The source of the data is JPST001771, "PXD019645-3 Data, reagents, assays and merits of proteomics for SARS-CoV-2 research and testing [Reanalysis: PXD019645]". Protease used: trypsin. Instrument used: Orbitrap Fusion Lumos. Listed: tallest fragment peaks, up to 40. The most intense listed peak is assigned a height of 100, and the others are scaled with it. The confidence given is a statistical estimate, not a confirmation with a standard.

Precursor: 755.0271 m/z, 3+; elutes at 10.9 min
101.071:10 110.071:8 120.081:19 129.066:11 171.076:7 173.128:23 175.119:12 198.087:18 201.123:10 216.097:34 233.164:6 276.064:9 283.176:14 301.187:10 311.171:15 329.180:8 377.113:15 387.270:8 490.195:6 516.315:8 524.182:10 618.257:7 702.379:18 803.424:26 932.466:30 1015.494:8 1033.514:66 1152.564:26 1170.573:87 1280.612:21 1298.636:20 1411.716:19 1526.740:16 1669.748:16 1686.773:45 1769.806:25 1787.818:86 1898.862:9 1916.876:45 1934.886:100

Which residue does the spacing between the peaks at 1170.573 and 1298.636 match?
The difference is 128.063, which corresponds to glutamine (Q), residue mass 128.059.

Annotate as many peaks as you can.
175.119 y(1) +R
387.270 y(3) +VL
516.315 y(4) +E
702.379 y(6) +GE
803.424 y(7) +T
932.466 y(8) +E
1033.514 y(9) +T
1170.573 y(10) +H
1298.636 y(11) +Q
1411.716 y(12) +L
1526.740 y(13) +D
1686.773 y(14) +C(cam)
1787.818 y(15) +T
1934.886 y(16) +F
129.066 b(2) +GA
216.097 b(3) +S
329.180 b(4) +L
1152.564 y(10)-H2O
1280.612 y(11)-H2O
1669.748 y(14)-NH3
1769.806 y(15)-H2O
1916.876 y(16)-H2O
198.087 b(3)-H2O
311.171 b(4)-H2O
101.071 a(2)
301.187 a(4)
173.128 SL-CO internal
201.123 SL internal
276.064 C(cam)D internal
377.113 TC(cam)D internal
490.195 TC(cam)DL internal
524.182 FTC(cam)D internal
110.071 immonium H
120.081 immonium F

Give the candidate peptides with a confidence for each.
GASLFTC(cam)DLQHTETGEEVLR
Conf.: near certain
Not ruled out: n/a

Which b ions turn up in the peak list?
b2, b3 and b4.